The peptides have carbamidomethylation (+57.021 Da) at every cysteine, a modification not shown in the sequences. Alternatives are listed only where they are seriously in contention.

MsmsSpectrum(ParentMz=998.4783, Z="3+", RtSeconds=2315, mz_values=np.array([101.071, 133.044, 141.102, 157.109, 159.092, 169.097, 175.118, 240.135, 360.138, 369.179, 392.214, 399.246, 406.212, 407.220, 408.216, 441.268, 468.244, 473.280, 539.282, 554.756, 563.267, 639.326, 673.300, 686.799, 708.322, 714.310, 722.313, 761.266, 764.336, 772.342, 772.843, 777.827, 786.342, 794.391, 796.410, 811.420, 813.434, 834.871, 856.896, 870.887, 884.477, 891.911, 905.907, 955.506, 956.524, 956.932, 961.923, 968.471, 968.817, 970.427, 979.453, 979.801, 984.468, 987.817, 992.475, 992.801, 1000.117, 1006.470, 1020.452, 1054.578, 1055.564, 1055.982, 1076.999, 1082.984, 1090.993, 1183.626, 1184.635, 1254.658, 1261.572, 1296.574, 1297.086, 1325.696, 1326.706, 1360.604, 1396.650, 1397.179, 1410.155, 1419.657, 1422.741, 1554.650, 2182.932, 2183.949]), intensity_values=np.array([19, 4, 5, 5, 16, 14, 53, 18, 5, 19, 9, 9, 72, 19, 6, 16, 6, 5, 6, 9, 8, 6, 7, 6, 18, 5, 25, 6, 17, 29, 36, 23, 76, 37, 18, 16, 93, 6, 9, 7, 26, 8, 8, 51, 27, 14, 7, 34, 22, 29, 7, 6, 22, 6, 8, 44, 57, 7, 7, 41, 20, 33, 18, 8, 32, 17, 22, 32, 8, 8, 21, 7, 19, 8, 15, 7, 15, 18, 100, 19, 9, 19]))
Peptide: RGARPSGEPGCSCAQPAAEVAAPGWAQVR
Certainty: confident
Modifications: only the fixed ones
Calculated mass: 2992.4144 Da
Mass error: -0.5 ppm
Cleavages seen: 16 of 28
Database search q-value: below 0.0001
Protein match: Extracellular serine/threonine protein kinase FAM20C (FAM20C, Q8IXL6)
Protein positions: 36-64
Precursor neutral mass: 2992.413 Da
Peak annotations: 175.118 [y1] | 473.280 [y4] | 813.434 [y7] | 407.220 [y7^2+] | 884.477 [y8] | 955.506 [y9] | 1054.578 [y10] | 1183.626 [y11] | 1254.658 [y12] | 1325.696 [y13] | 1422.741 [y14] | 441.268 [b4] | 811.420 [b8] | 406.212 [b8^2+] | 563.267 [b11^2+] | 686.799 [b13^2+] | 722.313 [b14^2+] | 786.342 [b15^2+] | 834.871 [b16^2+] | 905.907 [b18^2+] | 970.427 [b19^2+] | 1090.993 [b22^2+] | 1360.604 [b27^2+] | 1410.155 [b28^2+] | 157.109 [y1-H2O] | 796.410 [y7-NH3] | 1006.470 [y19-NH3^2+] | 794.391 [b8-NH3] | 554.756 [b11-NH3^2+] | 1554.650 [b15-NH3] | 777.827 [b15-NH3^2+] | 961.923 [b19-NH3^2+] | 992.475 [parent-H2O^3+] | 992.801 [parent-NH3^3+] | 141.102 [internal PA-CO] | 169.097 [internal PA] | 240.135 [internal PAA] | 369.179 [internal PAAE] | 468.244 [internal PAAEV] | 539.282 [internal PAAEVA] | 639.326 [internal PGWAQV] | 101.071 [imm Q] | 133.044 [imm C(cam)] | 159.092 [imm W] | 1184.635 [y11 M+1]

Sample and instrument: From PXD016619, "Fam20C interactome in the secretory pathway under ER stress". The sample derives from Homo sapiens. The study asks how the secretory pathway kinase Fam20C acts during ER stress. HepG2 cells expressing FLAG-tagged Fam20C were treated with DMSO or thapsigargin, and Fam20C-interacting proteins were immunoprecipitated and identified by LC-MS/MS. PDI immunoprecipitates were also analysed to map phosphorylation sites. Sample conditions: strain: HepG2; material: cells; genotype: FLAG-tagged Fam20C overexpression; extract: anti-FLAG immunoprecipitation, in-gel digest. Peptides were generated by digestion with trypsin. Data were collected with HCD fragmentation on Q Exactive.